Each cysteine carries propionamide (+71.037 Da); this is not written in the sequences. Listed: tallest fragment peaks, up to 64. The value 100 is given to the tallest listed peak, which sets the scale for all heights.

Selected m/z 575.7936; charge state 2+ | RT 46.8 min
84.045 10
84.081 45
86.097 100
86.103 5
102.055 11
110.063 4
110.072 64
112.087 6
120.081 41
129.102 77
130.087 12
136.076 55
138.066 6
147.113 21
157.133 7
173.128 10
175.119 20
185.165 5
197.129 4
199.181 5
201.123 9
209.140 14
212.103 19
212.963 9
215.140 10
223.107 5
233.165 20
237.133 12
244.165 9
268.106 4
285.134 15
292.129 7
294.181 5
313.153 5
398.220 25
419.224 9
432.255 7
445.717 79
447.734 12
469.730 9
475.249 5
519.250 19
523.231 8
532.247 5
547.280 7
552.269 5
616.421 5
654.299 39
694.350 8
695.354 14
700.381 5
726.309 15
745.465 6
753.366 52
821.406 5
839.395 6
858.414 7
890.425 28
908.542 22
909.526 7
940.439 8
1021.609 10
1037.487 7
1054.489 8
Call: IFHVNW[Dioxidation]FR [probable, 85%]
Modifications: dioxidation on W6
Molecular formula: C56H75N15O12
Theoretical neutral mass: 1149.5720 Da
Mass error: +0.6 ppm
Share of listed intensity explained: 50%
Bonds covered: 5 of 7
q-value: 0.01
Neutral mass: 1149.573 Da
Residues whose order the peaks leave open: N5-F7
Interpreted peaks:
| m/z | ion |
|---|---|
| 175.119 | y1 |
| 654.299 | y4 |
| 753.366 | y5 |
| 890.425 | y6 |
| 445.717 | y6++ |
| 1037.487 | y7 |
| 519.250 | y7++ |
| 398.220 | b3 |
| 523.231 | y3-NH3 |
| 233.165 | a2 |
| 209.140 | internal-HV-CO |
| 237.133 | internal-HV |
| 285.134 | internal-FH |
| 86.097 | Imm-L/I |
| 110.072 | Imm-H |
| 112.087 | Imm-R-NH3 |
| 120.081 | Imm-F |

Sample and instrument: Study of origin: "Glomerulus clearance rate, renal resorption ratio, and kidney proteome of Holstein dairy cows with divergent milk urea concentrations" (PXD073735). Species: Bos taurus. Proteolytic enzyme: trypsin. For these measurements the instrument was Q Exactive HF.